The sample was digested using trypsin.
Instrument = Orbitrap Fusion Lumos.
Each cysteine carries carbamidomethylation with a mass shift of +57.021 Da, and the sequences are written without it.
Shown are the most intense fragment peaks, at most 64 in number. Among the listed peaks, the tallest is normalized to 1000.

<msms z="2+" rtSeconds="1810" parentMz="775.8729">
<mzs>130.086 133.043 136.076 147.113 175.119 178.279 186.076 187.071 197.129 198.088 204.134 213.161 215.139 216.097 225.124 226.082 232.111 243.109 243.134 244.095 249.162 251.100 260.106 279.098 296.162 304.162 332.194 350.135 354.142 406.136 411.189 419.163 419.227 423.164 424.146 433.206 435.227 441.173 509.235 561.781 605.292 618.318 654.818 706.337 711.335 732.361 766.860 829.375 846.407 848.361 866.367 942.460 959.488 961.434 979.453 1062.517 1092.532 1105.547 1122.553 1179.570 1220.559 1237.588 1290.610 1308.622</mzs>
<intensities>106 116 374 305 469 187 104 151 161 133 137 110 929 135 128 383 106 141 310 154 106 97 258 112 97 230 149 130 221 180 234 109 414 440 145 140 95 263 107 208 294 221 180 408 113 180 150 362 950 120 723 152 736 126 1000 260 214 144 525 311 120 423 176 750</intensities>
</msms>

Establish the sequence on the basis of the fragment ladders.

The precursor m/z of 775.8729 at charge 2+ translates to a neutral mass of 1549.731 Da.

From the C-terminus, the y series, with water plus one proton (19.018) as its origin:
y1 175.119: +156.101 = R
y2 304.162: +129.043 = E
y3 433.206: +129.044 = E
y5 618.318: +185.112 = a gap consistent with G + K
y6 732.361: +114.043 = N
y7 846.407: +114.046 = N
y8 959.488: +113.081 = L/I
y9 1122.553: +163.065 = Y
y10 1237.588: +115.035 = D
y11 1308.622: +71.034 = A
Beyond the last y ion, up to the whole peptide (MH+): 242.12 = a gap consistent with E + L/I, or N + Q

Partial sequence: <gap 242.12>ADYLNN<gap 185.112>EER. Leu and Ile weigh the same, so both are written L.

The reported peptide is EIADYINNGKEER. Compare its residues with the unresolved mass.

EI weighs 242.127, for the gap of 242.12.
GK weighs 185.116, for the gap of 185.112.
The peptide's calculated mass is 1549.737 Da.

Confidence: 0.90
What each peak is:
* 136.076 = imm. Y
* 175.119 = y1
* 187.071 = int(AD)
* 215.139 = a2
* 225.124 = b2-H2O
* 243.134 = b2
* 279.098 = int(DY)
* 296.162 = b3-H2O
* 304.162 = y2
* 350.135 = int(ADY)
* 411.189 = b4-H2O
* 433.206 = y3
* 561.781 = y9++
* 618.318 = y5
* 654.818 = y11++
* 732.361 = y6
* 766.860 = parent-H2O++
* 829.375 = y7-NH3
* 846.407 = y7
* 942.460 = y8-NH3
* 959.488 = y8
* 1105.547 = y9-NH3
* 1122.553 = y9
* 1220.559 = y10-NH3
* 1237.588 = y10
* 1290.610 = y11-H2O
* 1308.622 = y11